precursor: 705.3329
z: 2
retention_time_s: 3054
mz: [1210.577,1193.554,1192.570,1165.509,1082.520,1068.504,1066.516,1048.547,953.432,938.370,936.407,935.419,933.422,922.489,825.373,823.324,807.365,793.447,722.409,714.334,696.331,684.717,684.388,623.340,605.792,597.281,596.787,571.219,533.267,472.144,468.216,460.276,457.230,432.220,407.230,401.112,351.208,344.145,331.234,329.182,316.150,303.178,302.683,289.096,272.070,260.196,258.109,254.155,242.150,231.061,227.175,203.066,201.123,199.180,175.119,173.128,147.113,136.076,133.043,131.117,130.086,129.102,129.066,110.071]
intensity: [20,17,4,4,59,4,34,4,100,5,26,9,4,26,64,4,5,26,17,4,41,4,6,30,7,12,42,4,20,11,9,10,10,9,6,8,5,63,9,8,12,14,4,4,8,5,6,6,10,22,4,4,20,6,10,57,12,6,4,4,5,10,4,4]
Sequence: DDLLQEYTEQR, almost certain
PTMs: none | Calculated mass: 1408.6470 Da | Share of listed intensity explained: 49% | Backbone bonds with an ion: 9 of 10 | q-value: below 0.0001 | Protein: Supervillin (Svil, Q8K4L3) | Residues: 1328-1338 | Species: Mus musculus | Neutral mass: 1408.651 Da | Residues the ladder does not order: none
Peak labels: y_7 = 953.432, y_6 = 825.373, b_3 = 344.145, y_5 = 696.331, y_8 = 1066.516, y_7-17 = 936.407, b_2 = 231.061, y_4 = 533.267, y_2 = 303.178, a_3 = 316.150, int LQ = 242.150, y_1 = 175.119, b_4 = 457.230, y_7-18 = 935.419, y_7-18^2+ = 468.216, y_3 = 432.220, immonium Y = 136.076, int LL-28 = 199.180, int QE = 258.109, y_6-18 = 807.365, b_6 = 714.334, int LL = 227.175, a_2 = 203.066

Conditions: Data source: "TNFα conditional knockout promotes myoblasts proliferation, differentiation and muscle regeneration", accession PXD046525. The sample was obtained from Mus musculus. Peptides were generated by digestion with trypsin. Spectra were recorded on Orbitrap Exploris 480 using HCD fragmentation.